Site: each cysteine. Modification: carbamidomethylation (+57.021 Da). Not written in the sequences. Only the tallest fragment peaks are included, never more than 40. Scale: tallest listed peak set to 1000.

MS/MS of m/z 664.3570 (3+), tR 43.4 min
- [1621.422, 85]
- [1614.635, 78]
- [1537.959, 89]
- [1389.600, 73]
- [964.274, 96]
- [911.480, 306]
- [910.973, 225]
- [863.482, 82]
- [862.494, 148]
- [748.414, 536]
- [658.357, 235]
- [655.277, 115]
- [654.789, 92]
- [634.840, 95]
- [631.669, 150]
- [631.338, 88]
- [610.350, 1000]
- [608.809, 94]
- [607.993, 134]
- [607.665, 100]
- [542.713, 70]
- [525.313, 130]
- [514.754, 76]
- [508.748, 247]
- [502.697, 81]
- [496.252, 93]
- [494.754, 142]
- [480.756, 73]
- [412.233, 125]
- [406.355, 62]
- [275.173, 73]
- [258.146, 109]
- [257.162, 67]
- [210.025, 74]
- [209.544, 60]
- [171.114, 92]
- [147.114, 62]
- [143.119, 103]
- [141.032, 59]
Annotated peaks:
m/z 147.114: y1
m/z 275.173: y2
m/z 412.233: y3
m/z 525.313: y4
m/z 862.494: y7
m/z 748.414: y13++
m/z 631.338: y17+++
m/z 171.114: b2
m/z 258.146: b3
m/z 496.252: b5
m/z 508.748: b10++
m/z 608.809: b12++
m/z 257.162: y2-H2O
m/z 143.119: a2
m/z 658.357: parent-H2O+++
m/z 631.669: y17+++ iso1
Best hit: VASTHPQSAHISIHIHQK (prob. 0.99)
PTMs: none; Theoretical neutral mass: 1990.0497 Da; Mass error: -0.3 ppm; Bonds covered: 11 of 17; Protein: Transmembrane protein 176B (Tmem176b, Q9R1Q6); Protein positions: 13-30

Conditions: Derived from Mus musculus. Recorded for this sample: material: primary hepatocytes; genotype: liver-specific Cluh knockout. The digestion used trypsin. The mass spectrometer used was Q Exactive, with HCD as the fragmentation method.